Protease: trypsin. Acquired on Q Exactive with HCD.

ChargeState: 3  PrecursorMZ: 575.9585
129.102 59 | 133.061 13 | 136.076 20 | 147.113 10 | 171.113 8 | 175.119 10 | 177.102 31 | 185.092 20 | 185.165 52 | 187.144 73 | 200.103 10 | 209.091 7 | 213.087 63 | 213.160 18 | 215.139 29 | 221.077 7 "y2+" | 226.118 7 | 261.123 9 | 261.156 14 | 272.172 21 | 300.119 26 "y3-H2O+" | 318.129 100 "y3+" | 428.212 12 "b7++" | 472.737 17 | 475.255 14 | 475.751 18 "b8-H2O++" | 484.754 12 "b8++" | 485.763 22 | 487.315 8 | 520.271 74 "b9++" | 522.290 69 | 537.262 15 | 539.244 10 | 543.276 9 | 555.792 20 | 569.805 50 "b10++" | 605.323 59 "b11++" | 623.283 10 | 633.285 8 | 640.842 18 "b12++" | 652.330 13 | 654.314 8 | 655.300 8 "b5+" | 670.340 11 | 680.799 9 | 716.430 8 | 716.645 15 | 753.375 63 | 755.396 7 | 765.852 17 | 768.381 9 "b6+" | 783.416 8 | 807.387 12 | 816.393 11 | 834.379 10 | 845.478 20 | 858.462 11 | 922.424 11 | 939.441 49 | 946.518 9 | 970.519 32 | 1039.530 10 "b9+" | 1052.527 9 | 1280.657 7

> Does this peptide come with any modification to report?
Yes, it carries carbamidomethylation on C4.

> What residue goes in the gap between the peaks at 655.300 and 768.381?
gap=113.081; residue=leucine or isoleucine (L/I); residue mass=113.084

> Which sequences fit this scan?
KQTC[+57.0215]HISIAVAAQPDS - 99%

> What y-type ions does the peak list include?
y2 and y3.

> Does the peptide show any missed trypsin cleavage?
1, after K1.

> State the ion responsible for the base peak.
Assignment for m/z 318.129: y3+, i.e. the last 3 residues (PDS), charge 1+.

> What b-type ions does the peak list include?
b5, b6, b7, b8, b9, b10, b11 and b12.